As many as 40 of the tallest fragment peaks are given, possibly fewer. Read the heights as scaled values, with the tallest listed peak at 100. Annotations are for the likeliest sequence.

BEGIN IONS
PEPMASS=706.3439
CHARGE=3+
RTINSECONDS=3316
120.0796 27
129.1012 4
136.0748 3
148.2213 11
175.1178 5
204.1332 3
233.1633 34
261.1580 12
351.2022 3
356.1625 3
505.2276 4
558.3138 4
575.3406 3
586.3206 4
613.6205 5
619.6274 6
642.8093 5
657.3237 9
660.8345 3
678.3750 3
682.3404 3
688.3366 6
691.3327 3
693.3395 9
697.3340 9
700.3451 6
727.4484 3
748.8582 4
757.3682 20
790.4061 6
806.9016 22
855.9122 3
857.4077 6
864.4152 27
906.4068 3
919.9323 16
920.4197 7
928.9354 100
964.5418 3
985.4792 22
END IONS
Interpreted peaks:
928.9354	y14++
233.1633	a2
864.4152	y13++
120.0796	imm F
985.4792	y15++
806.9016	y12++
757.3682	y11++
919.9323	y14-H2O++
261.1580	b2
693.3395	y10++
657.3237	y15+++
920.4197	y14-NH3++
700.3451	precursor-H2O+++
619.6274	y14+++
642.8093	y9++
175.1178	y1
558.3138	y4-NH3
505.2276	b4
748.8582	y11-NH3++
575.3406	y4
Leading candidate: FLEDVQTH[Oxidation]TQC[Nethylmaleimide]VPFRR, probability 70%
Neutral mass: 2116.010 Da

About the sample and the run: Species listed for the study: Yarrowia lipolytica and Rhodotorula toruloides. Protease used: trypsin. Fragmentation used: HCD.